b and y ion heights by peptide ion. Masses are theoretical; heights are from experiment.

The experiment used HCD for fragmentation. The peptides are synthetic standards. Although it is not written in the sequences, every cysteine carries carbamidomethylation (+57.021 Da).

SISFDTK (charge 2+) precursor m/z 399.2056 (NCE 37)
147.113	350	y1
201.123	140	b2
248.160	999	y2
363.187	280	y3
510.256	90	y4
597.288	320	y5

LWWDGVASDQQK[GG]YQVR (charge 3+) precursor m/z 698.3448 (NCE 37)
175.119	659	y1
274.187	340	y2
300.171	639	b2
402.246	529	y3
565.309	999	y4
633.315	160	y9^2
807.447	629	y5
935.506	480	y6
1063.564	519	y7
1178.591	390	y8
1265.623	849	y9
1336.660	779	y10

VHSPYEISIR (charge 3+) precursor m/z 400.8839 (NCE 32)
175.119	529	y1
237.135	290	b2
244.663	30	y4^2
288.203	120	y2
324.167	330	b3
375.235	999	y3
421.219	40	b4
488.319	579	y4
584.283	160	b5
617.362	210	y5
713.325	120	b6

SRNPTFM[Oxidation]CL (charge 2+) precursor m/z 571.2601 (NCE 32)
132.102	90	y1
244.140	160	b2
278.646	30	b5^2
292.133	939	y2
352.180	40	b6^2
358.183	300	b3
425.697	160	b7^2
439.168	210	y3
455.236	50	b4
505.713	20	b8^2
556.284	450	b5
586.236	30	y4
703.352	999	b6
784.337	60	y6
850.388	809	b7
1010.418	100	b8

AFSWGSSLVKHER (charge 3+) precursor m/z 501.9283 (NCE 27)
175.119	30	y1
219.113	150	b2
306.145	30	b3
434.754	10	y7^2
441.220	40	y3
478.270	40	y8^2
506.780	340	y9^2
569.315	50	y4
599.820	260	y10^2
643.336	999	y11^2
668.384	40	y5
716.870	40	y12^2
868.500	10	y7
1012.553	40	y9

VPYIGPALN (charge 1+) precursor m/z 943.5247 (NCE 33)
133.061	110	y1
197.128	370	b2
246.145	380	y2
360.192	999	b3
414.235	849	y4
471.256	979	y5
473.276	390	b4
584.340	350	y6
698.387	290	b7
811.471	270	b8
844.456	370	y8

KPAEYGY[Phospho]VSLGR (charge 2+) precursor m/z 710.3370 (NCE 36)
175.119	260	y1
226.155	330	b2
232.140	220	y2
297.192	100	b3
345.224	130	y3
426.235	80	b4
432.257	250	y4
497.723	60	y8^2
531.325	200	y5
589.298	60	b5
646.290	400	y11^2
774.355	130	y6
831.376	759	y7
889.349	20	b7
994.439	999	y8
1075.450	20	b9
1123.482	390	y9
1194.519	929	y10
1291.572	849	y11

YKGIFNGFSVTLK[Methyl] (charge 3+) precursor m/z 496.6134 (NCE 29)
161.128	90	y1
274.213	90	y2
292.166	60	b2
349.187	20	b3
354.718	40	y6^2
362.195	10	b6^2
375.260	360	y3
390.706	30	b7^2
462.271	50	b4
474.329	240	y4
561.361	999	y5
609.340	50	b5
662.885	20	y12^2
708.429	150	y6
723.382	20	b6
765.451	190	y7
780.404	170	b7
879.493	30	y8

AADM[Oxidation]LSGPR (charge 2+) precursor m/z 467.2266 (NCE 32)
143.081	320	b2
175.119	60	y1
258.108	270	b3
272.172	70	y2
329.193	380	y3
338.676	70	y6^2
396.189	80	y7^2
405.144	100	b4
416.225	999	y4
431.708	40	y8^2
518.228	10	b5
529.309	709	y5
676.345	170	y6
791.372	340	y7
862.409	50	y8

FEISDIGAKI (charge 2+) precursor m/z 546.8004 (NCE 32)
132.102	30	y1
260.197	260	y2
277.118	989	b2
331.234	70	y3
388.255	250	y4
390.202	50	b3
408.745	10	y8^2
477.234	10	b4
501.340	250	y5
592.261	30	b5
616.366	130	y6
703.398	649	y7
816.483	999	y8
945.525	220	y9

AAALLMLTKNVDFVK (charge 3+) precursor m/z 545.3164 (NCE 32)
143.081	999	b2
147.113	380	y1
197.128	20	y3^2
214.119	450	b3
246.181	160	y2
327.203	80	b4
393.250	250	y3
425.245	50	y7^2
440.287	20	b5
475.769	80	y8^2
508.277	120	y4
532.311	210	y9^2
597.831	480	y10^2
607.345	60	y5
654.373	679	y11^2
710.915	410	y12^2
721.388	250	y6
746.434	839	y13^2
781.952	210	y14^2
849.483	190	y7
950.531	410	y8
1063.615	300	y9
1194.655	180	y10
1307.739	50	y11